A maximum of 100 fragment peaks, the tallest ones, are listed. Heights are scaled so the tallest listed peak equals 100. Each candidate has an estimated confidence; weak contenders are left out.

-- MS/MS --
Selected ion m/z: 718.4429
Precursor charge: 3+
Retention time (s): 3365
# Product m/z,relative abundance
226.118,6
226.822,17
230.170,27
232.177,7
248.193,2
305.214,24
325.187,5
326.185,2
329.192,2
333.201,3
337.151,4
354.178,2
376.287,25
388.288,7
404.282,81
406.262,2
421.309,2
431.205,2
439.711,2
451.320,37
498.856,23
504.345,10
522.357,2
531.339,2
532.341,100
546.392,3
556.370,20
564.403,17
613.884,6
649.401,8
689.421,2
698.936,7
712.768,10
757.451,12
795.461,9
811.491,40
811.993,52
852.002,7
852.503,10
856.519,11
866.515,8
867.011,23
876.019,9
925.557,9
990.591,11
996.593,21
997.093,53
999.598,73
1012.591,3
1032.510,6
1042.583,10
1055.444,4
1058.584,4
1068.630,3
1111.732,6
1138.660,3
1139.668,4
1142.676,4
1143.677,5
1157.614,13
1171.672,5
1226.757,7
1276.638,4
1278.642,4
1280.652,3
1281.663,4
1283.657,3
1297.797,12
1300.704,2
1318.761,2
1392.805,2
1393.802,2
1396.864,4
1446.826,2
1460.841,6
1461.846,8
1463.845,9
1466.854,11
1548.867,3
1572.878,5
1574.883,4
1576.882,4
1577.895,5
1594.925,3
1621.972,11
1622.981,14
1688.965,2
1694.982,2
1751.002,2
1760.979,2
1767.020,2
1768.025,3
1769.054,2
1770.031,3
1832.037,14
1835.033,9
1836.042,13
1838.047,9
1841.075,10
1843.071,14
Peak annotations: 451.320: y1+ +K(+304.21); 564.403: y2+ +L; 498.856: y3++ +K(+304.21); 1111.732: y4+ +D; 556.370: y4++; 1226.757: y5+ +D; 613.884: y5++; 1297.797: y6+ +A; 649.401: y6++; 1396.864: y7+ +V; 698.936: y7++; 1621.972: y9+ +PQ; 811.491: y9++; 404.282: b1+ +(+304.21)-V; 532.341: b2+ +Q; 757.451: b4+ +PQ; 856.519: b5+ +V; 1042.583: b7+ +AD; 1157.614: b8+ +D; 795.461: b9++ +K(+304.21); 852.002: b10++ +L; 546.392: y2-H2O+; 866.515: y10-H2O++; 867.011: y10-NH3++; 1572.878: b9-NH3+; 376.287: a1+; 504.345: a2+; 712.768: parent-NH3+++; 226.118: internal-QP; 325.187: internal-PQV; 354.178: internal-QPQ; 305.214: tag ion; 811.993: y9++ isotope; 852.503: b10++ isotope; 1622.981: y9+ isotope
Shortlist:
1) (+304.21)-VQPQVADDK(+304.21)LK(+304.21): 0.99
Theoretical neutral mass: 2152.3037 Da; Matched intensity: 57%; Bonds covered: 9 of 10; Source protein: Nucleotide-binding protein Bd0338 (Bd0338, Q6MQW5); Neutral mass: 2152.307 Da

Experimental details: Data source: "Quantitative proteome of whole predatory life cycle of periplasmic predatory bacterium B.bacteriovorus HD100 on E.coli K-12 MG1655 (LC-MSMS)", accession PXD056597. The sample was taken from Bdellovibrio bacteriovorus HD100. The sample was digested using trypsin. Recorded on Orbitrap Fusion Lumos.